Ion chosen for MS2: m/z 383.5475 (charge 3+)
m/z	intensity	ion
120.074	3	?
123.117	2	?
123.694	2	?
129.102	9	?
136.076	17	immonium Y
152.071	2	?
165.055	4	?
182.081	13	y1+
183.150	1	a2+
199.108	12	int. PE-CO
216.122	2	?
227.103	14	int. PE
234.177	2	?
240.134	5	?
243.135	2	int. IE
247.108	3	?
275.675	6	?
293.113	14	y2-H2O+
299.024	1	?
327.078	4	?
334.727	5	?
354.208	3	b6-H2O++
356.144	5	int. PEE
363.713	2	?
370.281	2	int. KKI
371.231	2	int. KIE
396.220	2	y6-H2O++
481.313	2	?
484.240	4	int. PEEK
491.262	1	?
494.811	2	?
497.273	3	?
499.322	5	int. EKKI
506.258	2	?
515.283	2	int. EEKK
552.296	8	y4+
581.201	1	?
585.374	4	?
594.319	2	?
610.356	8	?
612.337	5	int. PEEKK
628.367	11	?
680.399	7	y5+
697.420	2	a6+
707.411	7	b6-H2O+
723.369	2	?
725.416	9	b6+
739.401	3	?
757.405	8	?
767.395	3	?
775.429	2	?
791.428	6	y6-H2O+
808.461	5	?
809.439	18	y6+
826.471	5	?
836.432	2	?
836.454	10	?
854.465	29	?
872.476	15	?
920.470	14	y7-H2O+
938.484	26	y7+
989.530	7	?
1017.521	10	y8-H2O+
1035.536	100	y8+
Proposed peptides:
  LPEEKKIEY - 99%
Theoretical neutral mass: 1147.6125 Da
Mass error: +7.1 ppm
Intensity explained: 63%
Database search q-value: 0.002
From protein: Zinc finger C3H1 domain-containing protein (ZFC3H1, O60293)
Residues: 770-778
Organism: Homo sapiens
Neutral mass: 1147.621 Da
Residues the ladder does not order: I7-E8

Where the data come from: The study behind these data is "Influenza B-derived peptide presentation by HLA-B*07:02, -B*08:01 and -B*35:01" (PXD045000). The sample material stems from Homo sapiens. The sample: strain: C1R.B*35:01; material: B-lymphoblastoid cells; genotype: transfected with HLA-B*35:01; treatment: uninfected; extract: HLA class I peptides immunopurified with W6/32 antibody; fraction: pool 3. These peptides were analyzed without prior protease digestion. The instrument used was Q Exactive.